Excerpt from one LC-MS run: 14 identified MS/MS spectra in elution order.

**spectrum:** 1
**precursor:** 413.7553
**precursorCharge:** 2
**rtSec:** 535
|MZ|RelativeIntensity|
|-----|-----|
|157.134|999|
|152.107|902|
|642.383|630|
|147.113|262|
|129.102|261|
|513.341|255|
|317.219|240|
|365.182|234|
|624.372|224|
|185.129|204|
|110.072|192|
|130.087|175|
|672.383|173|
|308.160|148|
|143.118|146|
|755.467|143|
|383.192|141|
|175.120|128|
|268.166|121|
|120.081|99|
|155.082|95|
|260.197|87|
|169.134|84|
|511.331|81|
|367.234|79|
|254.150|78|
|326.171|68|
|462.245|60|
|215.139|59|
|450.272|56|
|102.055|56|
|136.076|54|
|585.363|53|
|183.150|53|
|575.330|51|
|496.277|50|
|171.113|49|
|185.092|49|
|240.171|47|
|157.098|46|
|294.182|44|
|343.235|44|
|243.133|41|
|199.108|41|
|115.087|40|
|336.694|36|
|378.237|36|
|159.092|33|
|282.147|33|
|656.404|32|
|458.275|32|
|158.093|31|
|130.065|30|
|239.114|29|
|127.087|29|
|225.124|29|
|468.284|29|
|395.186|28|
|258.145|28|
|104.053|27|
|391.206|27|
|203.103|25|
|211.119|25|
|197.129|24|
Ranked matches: {"ALEK[Crotonyl]GIK": "99%"}
Matched intensity: 61%
Organism: Escherichia coli
Peak assignments:
157.134,a2
642.383,y5
147.113,y1
129.102,y1-H2O
513.341,y4
317.219,y3
365.182,int(EK[Crotonyl]G-H2O)
624.372,y5-H2O
185.129,b2
130.087,y1-NH3
308.160,int(EK[Crotonyl]-H2O)
143.118,int(GI-CO)
755.467,y6
383.192,int(EK[Crotonyl]G)
260.197,y2
367.234,int(K[Crotonyl]GI)
254.150,int(K[Crotonyl]G)
326.171,int(EK[Crotonyl])
215.139,int(LE-CO)
102.055,imm. E
496.277,int(LEK[Crotonyl]G)
171.113,int(GI)
243.133,int(LE)
378.237,y6++
225.124,int(LE-H2O)

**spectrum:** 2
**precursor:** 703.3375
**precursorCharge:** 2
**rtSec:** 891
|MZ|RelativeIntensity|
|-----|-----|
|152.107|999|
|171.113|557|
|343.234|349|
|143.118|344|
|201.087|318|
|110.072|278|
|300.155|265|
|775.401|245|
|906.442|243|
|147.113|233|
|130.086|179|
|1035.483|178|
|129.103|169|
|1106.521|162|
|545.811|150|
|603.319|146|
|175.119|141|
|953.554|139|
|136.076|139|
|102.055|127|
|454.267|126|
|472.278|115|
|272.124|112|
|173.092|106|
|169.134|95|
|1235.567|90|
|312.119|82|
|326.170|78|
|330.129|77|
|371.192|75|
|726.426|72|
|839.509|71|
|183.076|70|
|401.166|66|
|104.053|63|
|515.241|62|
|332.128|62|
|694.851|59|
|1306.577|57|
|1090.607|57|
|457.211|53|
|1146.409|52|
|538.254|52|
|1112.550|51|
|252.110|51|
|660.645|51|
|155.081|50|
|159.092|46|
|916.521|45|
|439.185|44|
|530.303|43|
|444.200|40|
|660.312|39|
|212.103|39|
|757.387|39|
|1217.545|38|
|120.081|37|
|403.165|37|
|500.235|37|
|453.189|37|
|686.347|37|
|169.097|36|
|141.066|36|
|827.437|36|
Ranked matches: {"VAEAEMATMEK[Crotonyl]K": "99%"}
Matched intensity: 61%
Organism: Escherichia coli
Peak assignments:
171.113,b2
343.234,y2
143.118,a2
201.087,int(AE)
300.155,b3
775.401,y6
906.442,y7
147.113,y1
130.086,y1-NH3
1035.483,y8
129.103,y1-H2O
1106.521,y9
603.319,y4
102.055,imm. E
454.267,y3-H2O
472.278,y3
272.124,int(AEA)
173.092,int(AT)
1235.567,y10
312.119,int(EAE-H2O)
326.170,int(EK[Crotonyl])
330.129,int(EAE)
371.192,b4
183.076,int(AE-H2O)
401.166,int(AEAE)
104.053,imm. M
332.128,int(AEM)
457.211,int(MEK[Crotonyl])
155.081,int(AT-H2O)
757.387,y6-H2O
1217.545,y10-H2O
403.165,int(AEMA)
500.235,b5

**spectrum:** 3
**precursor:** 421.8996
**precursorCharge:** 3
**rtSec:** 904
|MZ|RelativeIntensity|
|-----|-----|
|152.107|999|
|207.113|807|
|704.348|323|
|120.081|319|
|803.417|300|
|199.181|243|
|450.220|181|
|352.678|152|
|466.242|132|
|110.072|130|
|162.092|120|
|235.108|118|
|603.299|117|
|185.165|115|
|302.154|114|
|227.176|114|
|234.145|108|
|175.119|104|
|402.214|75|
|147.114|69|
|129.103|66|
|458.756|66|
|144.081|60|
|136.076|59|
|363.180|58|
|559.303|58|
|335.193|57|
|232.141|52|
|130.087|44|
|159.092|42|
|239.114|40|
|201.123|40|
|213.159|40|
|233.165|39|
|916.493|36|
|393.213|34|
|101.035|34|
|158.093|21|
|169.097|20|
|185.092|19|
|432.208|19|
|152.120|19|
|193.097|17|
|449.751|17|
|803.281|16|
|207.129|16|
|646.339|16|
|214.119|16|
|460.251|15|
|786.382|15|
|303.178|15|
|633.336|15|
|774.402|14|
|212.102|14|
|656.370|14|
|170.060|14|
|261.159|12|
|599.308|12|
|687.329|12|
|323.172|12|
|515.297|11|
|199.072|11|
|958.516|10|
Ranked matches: {"SFIIVTHYQR": "99%"}
Matched intensity: 61%
Organism: Escherichia coli
Peak assignments:
207.113,a2
704.348,y5
120.081,imm. F
803.417,y6
199.181,int(II-CO)
352.678,y5++
466.242,y3
110.072,imm. H
235.108,b2
603.299,y4
185.165,int(IV-CO)
302.154,y4++
227.176,int(II)
175.119,y1
402.214,y6++
458.756,y7++
136.076,imm. Y
239.114,int(TH)
201.123,int(VT)
213.159,int(IV)
233.165,int(FI-CO)
916.493,y7
158.093,y1-NH3
449.751,y7-H2O++
303.178,y2
261.159,int(FI)
515.297,y8++

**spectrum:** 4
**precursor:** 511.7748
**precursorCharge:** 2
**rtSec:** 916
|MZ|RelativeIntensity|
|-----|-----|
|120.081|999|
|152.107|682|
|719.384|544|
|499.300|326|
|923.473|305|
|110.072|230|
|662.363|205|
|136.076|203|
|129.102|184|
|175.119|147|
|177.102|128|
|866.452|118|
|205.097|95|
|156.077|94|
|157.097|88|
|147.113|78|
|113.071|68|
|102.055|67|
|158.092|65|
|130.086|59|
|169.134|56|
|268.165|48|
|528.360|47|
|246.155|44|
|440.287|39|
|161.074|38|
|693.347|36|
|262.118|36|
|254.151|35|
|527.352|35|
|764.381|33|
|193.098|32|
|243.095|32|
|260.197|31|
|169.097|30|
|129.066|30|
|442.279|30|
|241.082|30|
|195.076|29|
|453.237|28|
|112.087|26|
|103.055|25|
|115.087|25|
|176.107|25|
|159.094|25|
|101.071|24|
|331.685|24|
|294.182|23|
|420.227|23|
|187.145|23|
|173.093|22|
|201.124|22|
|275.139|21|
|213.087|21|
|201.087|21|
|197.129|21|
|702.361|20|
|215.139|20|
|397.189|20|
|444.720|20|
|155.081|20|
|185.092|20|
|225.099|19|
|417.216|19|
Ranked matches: {"VGFGYGK[Crotonyl]AR": "99%"}
Matched intensity: 62%
Organism: Escherichia coli
Peak assignments:
120.081,imm. F
719.384,y6
499.300,y4
923.473,y8
662.363,y5
136.076,imm. Y
129.102,a2
175.119,y1
177.102,int(GF-CO)
866.452,y7
205.097,int(GF)
157.097,b2
158.092,y1-NH3
268.165,int(K[Crotonyl]A)
246.155,y2
262.118,int(GFG)
254.151,int(GK[Crotonyl])
442.279,y3
112.087,imm. R-NH3
331.685,y5++
702.361,y6-NH3
417.216,int(YGK[Crotonyl])

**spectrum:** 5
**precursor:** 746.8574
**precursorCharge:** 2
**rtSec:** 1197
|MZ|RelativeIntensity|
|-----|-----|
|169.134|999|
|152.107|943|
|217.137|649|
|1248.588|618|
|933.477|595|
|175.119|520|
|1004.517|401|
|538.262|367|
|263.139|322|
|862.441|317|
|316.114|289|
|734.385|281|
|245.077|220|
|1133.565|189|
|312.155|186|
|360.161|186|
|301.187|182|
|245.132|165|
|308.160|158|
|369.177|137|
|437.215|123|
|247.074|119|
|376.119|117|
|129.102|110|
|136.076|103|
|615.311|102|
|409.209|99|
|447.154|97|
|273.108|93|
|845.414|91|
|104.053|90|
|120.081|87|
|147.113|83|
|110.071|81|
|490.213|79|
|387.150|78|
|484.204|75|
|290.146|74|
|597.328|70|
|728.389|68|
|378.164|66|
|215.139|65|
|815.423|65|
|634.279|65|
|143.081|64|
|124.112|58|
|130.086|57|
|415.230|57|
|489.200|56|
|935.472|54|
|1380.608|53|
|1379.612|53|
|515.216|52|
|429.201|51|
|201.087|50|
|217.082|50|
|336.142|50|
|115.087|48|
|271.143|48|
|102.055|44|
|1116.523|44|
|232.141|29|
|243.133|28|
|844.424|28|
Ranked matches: {"LMDEAAQK[Crotonyl]TFDR": "99%"}
Matched intensity: 56%
Organism: Escherichia coli
Peak assignments:
217.137,a2
1248.588,y10
933.477,y7
175.119,y1
1004.517,y8
538.262,y4
862.441,y6
316.114,int(DEA)
734.385,y5
245.077,int(DE)
1133.565,y9
360.161,b3
245.132,b2
437.215,y3
247.074,int(MD)
376.119,int(MDE)
447.154,int(MDEA)
845.414,y6-NH3
104.053,imm. M
120.081,imm. F
387.150,int(DEAA)
290.146,y2
143.081,int(AA)
489.200,b4
201.087,int(EA)
217.082,int(DE-CO)
115.087,int(AA-CO)
102.055,imm. E
1116.523,y9-NH3
844.424,y6-H2O

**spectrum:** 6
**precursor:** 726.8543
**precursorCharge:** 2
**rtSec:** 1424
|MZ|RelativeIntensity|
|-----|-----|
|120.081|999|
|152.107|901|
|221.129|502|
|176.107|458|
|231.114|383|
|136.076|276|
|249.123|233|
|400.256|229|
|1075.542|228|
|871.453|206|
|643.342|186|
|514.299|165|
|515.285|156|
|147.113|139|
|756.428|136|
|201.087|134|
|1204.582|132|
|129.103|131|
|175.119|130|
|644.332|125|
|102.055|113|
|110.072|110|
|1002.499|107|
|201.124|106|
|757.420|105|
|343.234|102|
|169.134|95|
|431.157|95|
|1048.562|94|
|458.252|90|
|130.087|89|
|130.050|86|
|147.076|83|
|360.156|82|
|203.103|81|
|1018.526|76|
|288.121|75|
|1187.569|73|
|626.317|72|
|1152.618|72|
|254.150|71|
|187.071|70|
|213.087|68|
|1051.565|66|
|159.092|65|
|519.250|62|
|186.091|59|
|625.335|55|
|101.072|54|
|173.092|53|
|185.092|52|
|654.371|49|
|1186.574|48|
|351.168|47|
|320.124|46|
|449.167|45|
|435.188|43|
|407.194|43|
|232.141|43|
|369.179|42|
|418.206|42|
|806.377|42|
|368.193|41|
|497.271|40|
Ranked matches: {"FTEGFDIENGK[Crotonyl]K": "99%"}
Matched intensity: 55%
Organism: Escherichia coli
Peak assignments:
120.081,imm. F
221.129,a2
231.114,b2-H2O
249.123,b2
400.256,y3
1075.542,y9
871.453,y7
643.342,y5
514.299,y4
147.113,y1
756.428,y6
1204.582,y10
129.103,y1-H2O
102.055,imm. E
343.234,y2
130.087,y1-NH3
360.156,b3-H2O
1018.526,y8
288.121,int(TEG)
1187.569,y10-NH3
626.317,y5-NH3
254.150,int(GK[Crotonyl])
187.071,int(EG)
625.335,y5-H2O
1186.574,y10-H2O
320.124,int(GFD)
449.167,int(EGFD)
435.188,b4
407.194,a4
368.193,int(NGK[Crotonyl])
497.271,y4-NH3

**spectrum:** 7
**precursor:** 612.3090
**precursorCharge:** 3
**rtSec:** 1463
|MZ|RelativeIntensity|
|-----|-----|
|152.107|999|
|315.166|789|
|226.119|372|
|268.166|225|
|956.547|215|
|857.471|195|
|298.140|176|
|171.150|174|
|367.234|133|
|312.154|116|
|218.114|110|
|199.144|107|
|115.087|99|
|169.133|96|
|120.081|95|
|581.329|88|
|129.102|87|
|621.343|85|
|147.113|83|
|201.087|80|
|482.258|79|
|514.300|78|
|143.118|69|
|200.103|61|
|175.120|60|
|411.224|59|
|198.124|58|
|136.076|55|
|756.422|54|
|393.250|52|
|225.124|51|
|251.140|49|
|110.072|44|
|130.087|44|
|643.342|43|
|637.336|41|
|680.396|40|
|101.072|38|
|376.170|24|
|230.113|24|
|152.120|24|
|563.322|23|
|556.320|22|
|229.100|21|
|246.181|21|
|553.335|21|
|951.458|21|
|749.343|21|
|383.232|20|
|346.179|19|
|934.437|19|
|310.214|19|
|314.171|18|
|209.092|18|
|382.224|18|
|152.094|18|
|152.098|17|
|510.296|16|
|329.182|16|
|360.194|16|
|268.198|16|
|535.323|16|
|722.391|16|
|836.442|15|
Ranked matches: {"VVM[Oxidation]TGPSK[Crotonyl]DNTPMFVK": "90%"}
Matched intensity: 15%
Organism: Escherichia coli
Peak assignments:
171.150,a2
199.144,b2
120.081,imm. F
129.102,y1-H2O
621.343,y5
147.113,y1
393.250,y3
130.087,y1-NH3
246.181,y2
951.458,y8
383.232,b4-CH4SO
346.179,b3
934.437,y8-NH3
722.391,y6
836.442,y7

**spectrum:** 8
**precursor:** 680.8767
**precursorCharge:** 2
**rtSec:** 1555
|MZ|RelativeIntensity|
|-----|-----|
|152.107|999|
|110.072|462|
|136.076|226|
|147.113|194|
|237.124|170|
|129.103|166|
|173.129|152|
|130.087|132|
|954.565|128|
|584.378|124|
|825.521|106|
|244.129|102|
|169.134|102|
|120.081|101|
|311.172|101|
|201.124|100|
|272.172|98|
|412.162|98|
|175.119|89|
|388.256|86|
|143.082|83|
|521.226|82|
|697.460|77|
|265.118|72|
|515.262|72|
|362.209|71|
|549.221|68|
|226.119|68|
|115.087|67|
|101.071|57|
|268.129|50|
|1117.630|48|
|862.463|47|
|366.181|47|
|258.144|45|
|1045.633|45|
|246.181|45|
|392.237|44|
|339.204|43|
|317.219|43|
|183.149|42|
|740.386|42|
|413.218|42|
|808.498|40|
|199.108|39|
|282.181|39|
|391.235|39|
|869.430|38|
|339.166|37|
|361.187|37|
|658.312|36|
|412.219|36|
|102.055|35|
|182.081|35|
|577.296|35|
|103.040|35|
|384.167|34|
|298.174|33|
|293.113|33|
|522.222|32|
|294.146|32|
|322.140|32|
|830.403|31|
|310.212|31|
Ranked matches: {"AATYEQIK[Crotonyl]AAVK": "99%"}
Matched intensity: 33%
Organism: Escherichia coli
Peak assignments:
136.076,imm. Y
147.113,y1
129.103,y1-H2O
130.087,y1-NH3
954.565,y8
584.378,y5
825.521,y7
244.129,b3
388.256,y4
143.082,b2
697.460,y6
226.119,b3-H2O
115.087,a2
101.071,imm. Q
1117.630,y9
246.181,y2
339.204,int(K[Crotonyl]AA)
317.219,y3
808.498,y7-NH3
102.055,imm. E
522.222,int(TYEQ)

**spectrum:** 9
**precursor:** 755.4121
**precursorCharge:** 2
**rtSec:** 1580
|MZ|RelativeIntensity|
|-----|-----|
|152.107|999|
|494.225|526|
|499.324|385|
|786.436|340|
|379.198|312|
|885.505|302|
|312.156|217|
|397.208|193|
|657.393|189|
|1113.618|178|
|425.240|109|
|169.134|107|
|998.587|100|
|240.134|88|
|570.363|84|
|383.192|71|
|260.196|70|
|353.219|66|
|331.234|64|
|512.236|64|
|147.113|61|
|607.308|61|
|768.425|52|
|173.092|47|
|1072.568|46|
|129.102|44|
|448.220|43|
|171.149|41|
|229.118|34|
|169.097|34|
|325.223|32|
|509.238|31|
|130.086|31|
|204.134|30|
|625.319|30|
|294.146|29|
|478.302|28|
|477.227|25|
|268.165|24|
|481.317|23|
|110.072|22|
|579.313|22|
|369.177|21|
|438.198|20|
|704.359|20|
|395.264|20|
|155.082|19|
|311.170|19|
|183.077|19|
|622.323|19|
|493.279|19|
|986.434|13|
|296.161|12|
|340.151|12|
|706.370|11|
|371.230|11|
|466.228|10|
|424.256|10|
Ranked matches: {"EAK[Crotonyl]DLVESAPAALK": "99%"}
Matched intensity: 69%
Organism: Escherichia coli
Peak assignments:
494.225,b4-H2O
499.324,y5
786.436,y8
379.198,b3-H2O
885.505,y9
312.156,int(K[Crotonyl]D)
397.208,b3
657.393,y7
1113.618,y11
425.240,int(K[Crotonyl]DL)
998.587,y10
240.134,int(APA)
570.363,y6
383.192,int(AK[Crotonyl]D)
260.196,y2
353.219,int(PAAL)
331.234,y3
512.236,b4
147.113,y1
607.308,b5-H2O
768.425,y8-H2O
173.092,a2
129.102,y1-H2O
229.118,int(DL)
169.097,int(AP)
130.086,y1-NH3
625.319,b5
268.165,int(AK[Crotonyl])
311.170,int(APAA)
183.077,b2-H2O
706.370,b6-H2O

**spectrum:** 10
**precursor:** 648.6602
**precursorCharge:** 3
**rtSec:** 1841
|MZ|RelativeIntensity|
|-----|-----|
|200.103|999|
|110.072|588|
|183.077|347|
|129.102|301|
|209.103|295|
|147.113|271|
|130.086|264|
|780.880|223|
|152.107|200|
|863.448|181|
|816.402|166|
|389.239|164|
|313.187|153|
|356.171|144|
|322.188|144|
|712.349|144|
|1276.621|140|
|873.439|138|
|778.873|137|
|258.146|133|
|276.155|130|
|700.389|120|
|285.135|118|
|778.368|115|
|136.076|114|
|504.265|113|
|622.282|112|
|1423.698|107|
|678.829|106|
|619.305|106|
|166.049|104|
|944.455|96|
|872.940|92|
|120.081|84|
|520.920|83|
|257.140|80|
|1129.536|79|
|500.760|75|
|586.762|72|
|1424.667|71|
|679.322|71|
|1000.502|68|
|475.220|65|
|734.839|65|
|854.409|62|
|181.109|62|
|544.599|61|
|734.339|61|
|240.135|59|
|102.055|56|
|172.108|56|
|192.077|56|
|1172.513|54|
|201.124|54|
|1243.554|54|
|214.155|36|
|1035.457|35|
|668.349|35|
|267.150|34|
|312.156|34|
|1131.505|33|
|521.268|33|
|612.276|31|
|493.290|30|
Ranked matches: {"AQIAHFFEHYK[Crotonyl]DLEK": "99%"}
Matched intensity: 81%
Organism: Escherichia coli
Peak assignments:
200.103,b2
110.072,imm. H
183.077,b2-NH3
129.102,y1-H2O
209.103,int(AH)
147.113,y1
130.086,y1-NH3
780.880,y11++
863.448,y6
816.402,y12++
389.239,y3
313.187,b3
356.171,int(AHF)
322.188,int(IAH)
712.349,y10++
1276.621,y9
873.439,y13++ isotope
778.873,b12++ isotope
258.146,y2-H2O
276.155,y2
700.389,y5
285.135,int(HF)
778.368,b12++
136.076,imm. Y
504.265,y4
1423.698,y10
944.455,b8
872.940,y13++
120.081,imm. F
257.140,int(HF-CO)
1129.536,y8
500.760,y7++
1000.502,y7
475.220,int(YK[Crotonyl]D)
181.109,int(AH-CO)
544.599,y12+++
102.055,imm. E
172.108,a2
668.349,b6
312.156,int(K[Crotonyl]D)
612.276,int(HYK[Crotonyl]D)

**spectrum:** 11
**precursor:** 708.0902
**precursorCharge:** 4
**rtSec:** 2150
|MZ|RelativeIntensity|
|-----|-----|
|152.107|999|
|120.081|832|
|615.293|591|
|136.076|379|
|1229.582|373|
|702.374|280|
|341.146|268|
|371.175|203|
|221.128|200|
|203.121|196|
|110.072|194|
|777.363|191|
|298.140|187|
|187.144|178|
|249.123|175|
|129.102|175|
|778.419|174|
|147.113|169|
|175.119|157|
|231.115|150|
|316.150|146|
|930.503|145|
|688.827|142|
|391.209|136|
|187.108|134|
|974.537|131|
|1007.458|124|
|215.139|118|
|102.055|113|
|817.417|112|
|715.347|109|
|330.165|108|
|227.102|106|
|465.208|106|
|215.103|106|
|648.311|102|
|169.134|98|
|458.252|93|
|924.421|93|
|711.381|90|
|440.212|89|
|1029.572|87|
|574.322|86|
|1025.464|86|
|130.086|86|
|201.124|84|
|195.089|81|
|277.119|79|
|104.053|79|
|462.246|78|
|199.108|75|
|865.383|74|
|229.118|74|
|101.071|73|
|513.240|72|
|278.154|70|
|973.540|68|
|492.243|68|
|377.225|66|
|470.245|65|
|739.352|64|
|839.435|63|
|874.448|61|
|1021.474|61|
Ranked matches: {"GHK[Crotonyl]AGEEFTIDVTFPEEYHAENLK": "99%"}
Matched intensity: 58%
Organism: Escherichia coli
Peak assignments:
120.081,imm. F
615.293,y10++
136.076,imm. Y
1229.582,y10
221.128,int(FT-CO)
110.072,imm. H
187.144,int(TI-CO)
249.123,int(FT)
129.102,y1-H2O
147.113,y1
231.115,int(FT-H2O)
316.150,b6-NH3++
688.827,y11++
391.209,b3
187.108,int(DV-CO)
1007.458,b9-H2O
215.139,int(TI)
102.055,imm. E
330.165,int(TID)
227.102,int(PE)
215.103,int(DV)
648.311,b6
924.421,b8
711.381,y6
574.322,y5
1025.464,b9
130.086,y1-NH3
201.124,int(VT)
195.089,b2
277.119,int(EF)
462.246,b4
199.108,int(PE-CO)
229.118,int(ID)
513.240,b9++
739.352,y12++
874.448,y7

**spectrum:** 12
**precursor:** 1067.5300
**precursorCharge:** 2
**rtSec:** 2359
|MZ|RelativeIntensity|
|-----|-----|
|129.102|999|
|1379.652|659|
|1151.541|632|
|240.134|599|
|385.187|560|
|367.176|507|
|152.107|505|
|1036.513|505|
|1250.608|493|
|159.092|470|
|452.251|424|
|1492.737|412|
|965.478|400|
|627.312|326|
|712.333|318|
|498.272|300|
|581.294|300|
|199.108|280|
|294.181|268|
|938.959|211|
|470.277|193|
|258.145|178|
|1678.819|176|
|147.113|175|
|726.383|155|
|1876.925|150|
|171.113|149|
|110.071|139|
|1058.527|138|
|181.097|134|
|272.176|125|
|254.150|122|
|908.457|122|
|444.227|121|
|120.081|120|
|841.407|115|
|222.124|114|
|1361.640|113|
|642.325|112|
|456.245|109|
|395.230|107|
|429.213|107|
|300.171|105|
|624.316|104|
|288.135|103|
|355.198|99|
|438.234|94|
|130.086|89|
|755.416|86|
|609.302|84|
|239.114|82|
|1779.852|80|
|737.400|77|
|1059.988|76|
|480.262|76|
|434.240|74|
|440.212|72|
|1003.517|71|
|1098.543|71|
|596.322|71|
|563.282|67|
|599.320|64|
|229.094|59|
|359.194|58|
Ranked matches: {"EKPTWLEVDAGK[Crotonyl]MEGTFK": "99%"}
Matched intensity: 87%
Organism: Escherichia coli
Peak assignments:
129.102,y1-H2O
1379.652,y12
1151.541,y10
240.134,b2-H2O
385.187,int(PTW)
367.176,int(PTW-H2O)
1036.513,y9
1250.608,y11
159.092,imm. W
452.251,y4
1492.737,y13
965.478,y8
627.312,int(PTWLE)
712.333,y6
498.272,int(PTWL)
581.294,y5
199.108,int(PT)
294.181,y2
938.959,y16++
258.145,b2
1678.819,y14
147.113,y1
726.383,int(PTWLEV)
1876.925,y16
171.113,int(PT-CO)
1058.527,precursor-H2O++
181.097,int(PT-H2O)
272.176,int(WL-CO)
254.150,int(GK[Crotonyl])
908.457,y7
120.081,imm. F
1361.640,y12-H2O
642.325,b5
456.245,b4
395.230,y3
429.213,int(WLE)
300.171,int(WL)
624.316,b5-H2O
288.135,int(TW)
355.198,b3
438.234,b4-H2O
130.086,y1-NH3
755.416,b6
1779.852,y15
737.400,b6-H2O
434.240,y4-H2O
440.212,int(DAGK[Crotonyl])
1098.543,b9
563.282,y5-H2O

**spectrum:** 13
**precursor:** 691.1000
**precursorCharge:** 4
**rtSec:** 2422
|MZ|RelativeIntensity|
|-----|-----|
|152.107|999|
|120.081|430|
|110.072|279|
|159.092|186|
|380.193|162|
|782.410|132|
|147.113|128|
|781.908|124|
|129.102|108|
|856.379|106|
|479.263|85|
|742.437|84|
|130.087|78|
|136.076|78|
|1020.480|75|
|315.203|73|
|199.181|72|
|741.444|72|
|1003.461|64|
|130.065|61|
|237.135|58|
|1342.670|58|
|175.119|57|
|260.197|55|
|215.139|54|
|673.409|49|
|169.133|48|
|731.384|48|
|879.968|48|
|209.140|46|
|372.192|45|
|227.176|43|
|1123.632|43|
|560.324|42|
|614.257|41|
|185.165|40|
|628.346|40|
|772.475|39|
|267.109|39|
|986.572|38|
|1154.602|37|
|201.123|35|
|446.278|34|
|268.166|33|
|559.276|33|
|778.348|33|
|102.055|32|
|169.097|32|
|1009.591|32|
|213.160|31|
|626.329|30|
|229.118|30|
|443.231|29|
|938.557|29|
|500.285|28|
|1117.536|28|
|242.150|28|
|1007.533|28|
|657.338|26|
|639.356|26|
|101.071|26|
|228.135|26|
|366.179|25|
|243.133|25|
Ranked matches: {"IEHVFDDFK[Crotonyl]TSNHHDVVLNWLK": "99%"}
Matched intensity: 53%
Organism: Escherichia coli
Peak assignments:
120.081,imm. F
110.072,imm. H
159.092,imm. W
380.193,b3
782.410,y13++ isotope
147.113,y1
781.908,y13++
129.102,y1-H2O
856.379,b7
479.263,b4
130.087,y1-NH3
1003.461,b8
237.135,int(HV)
260.197,y2
215.139,a2
673.409,y5
731.384,y12++
879.968,y14++
209.140,int(HV-CO)
1123.632,y9
560.324,y4
185.165,int(VL-CO)
772.475,y6
267.109,int(EH)
986.572,y8
446.278,y3
102.055,imm. E
213.160,int(VL)
626.329,b5
228.135,int(LN)
366.179,int(EHV)
243.133,b2

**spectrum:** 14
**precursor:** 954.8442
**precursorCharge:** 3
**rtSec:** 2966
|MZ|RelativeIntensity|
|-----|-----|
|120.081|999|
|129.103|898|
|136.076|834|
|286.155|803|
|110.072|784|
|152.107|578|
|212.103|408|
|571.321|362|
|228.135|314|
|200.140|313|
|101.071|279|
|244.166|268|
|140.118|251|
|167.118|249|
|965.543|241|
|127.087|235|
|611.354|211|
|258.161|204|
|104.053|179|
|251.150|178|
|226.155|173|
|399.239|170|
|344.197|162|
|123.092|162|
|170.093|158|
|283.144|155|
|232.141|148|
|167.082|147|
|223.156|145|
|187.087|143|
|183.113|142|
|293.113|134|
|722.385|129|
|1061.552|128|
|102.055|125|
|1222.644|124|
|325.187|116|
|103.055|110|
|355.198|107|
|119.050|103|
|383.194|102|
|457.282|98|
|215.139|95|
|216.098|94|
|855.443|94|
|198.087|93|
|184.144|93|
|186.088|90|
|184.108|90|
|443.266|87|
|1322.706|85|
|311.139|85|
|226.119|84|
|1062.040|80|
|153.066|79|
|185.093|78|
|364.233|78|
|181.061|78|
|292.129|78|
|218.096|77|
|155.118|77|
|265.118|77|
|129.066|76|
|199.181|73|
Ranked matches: {"VWIFK[Crotonyl]GEILGGMAAVEQPEKPAAQPK": "90%"}
Matched intensity: 40%
Organism: Escherichia coli
Peak assignments:
120.081,imm. F
129.103,y1-H2O
286.155,b2
228.135,int(LGG)
101.071,imm. Q
244.166,y2
965.543,y9
611.354,y6
258.161,a2
104.053,imm. M
226.155,y2-H2O
399.239,b3
102.055,imm. E
1222.644,y11
355.198,y3-NH3
383.194,int(K[Crotonyl]GE)
457.282,int(IFK[Crotonyl])
443.266,y4

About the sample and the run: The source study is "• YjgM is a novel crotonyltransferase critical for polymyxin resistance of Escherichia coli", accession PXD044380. The sample was prepared from Escherichia coli. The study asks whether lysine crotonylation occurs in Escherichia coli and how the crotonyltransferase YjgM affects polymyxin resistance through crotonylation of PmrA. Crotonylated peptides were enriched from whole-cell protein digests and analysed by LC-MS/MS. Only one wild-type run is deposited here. Sample conditions: material: whole-cell protein; genotype: wild type; extract: crotonyl-lysine peptide enrichment. The peptides come from proteins digested with trypsin. Acquisition: HCD on Q Exactive.